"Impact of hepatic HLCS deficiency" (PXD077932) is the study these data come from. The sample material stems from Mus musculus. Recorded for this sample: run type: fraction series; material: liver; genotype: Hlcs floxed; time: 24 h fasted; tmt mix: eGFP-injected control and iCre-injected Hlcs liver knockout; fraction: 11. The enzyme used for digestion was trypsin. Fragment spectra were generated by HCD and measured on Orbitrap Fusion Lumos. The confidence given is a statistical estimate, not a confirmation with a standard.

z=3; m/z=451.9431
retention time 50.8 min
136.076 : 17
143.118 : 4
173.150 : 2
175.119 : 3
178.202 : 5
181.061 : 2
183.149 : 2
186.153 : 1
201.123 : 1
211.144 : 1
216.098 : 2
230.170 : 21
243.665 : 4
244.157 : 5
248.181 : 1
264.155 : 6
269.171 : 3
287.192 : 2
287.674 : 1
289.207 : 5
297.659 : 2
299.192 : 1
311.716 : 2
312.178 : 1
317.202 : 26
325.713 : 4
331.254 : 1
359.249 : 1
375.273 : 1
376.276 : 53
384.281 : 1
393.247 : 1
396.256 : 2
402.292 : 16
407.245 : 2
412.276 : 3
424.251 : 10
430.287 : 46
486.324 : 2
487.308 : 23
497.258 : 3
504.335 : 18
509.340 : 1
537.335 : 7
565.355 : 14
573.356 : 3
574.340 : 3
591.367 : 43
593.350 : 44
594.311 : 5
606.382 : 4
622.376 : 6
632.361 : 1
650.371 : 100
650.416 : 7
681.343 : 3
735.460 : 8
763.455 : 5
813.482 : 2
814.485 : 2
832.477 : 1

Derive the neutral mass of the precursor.
1352.807 Da, i.e. (m/z − 1.00728) × 3.

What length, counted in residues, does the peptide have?
Peptide length = 8 residues.

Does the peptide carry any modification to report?
Yes, it is modified: a TMT 6/10/11-plex tag on the N-terminus and a TMT 6/10/11-plex tag on K8.

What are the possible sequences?
(tmt)-SLYGISQK(tmt)
Reliability: very high, 99%

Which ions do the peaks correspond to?
376.28 -> y1 | 504.34 -> y2 | 591.37 -> y3 | 317.20 -> b1 | 430.29 -> b2 | 593.35 -> b3 | 650.37 -> b4 | 763.46 -> b5 | 359.25 -> y1-NH3 | 486.32 -> y2-H2O | 487.31 -> y2-NH3 | 244.16 -> y2-NH3^2 | 573.36 -> y3-H2O | 574.34 -> y3-NH3 | 287.67 -> y3-NH3^2 | 412.28 -> b2-H2O | 632.36 -> b4-H2O | 832.48 -> b6-H2O | 289.21 -> a1 | 402.29 -> a2 | 565.36 -> a3 | 622.38 -> a4 | 735.46 -> a5 | 201.12 -> int(IS) | 216.10 -> int(SQ) | 136.08 -> imm(Y) | 230.17 -> cleaved tag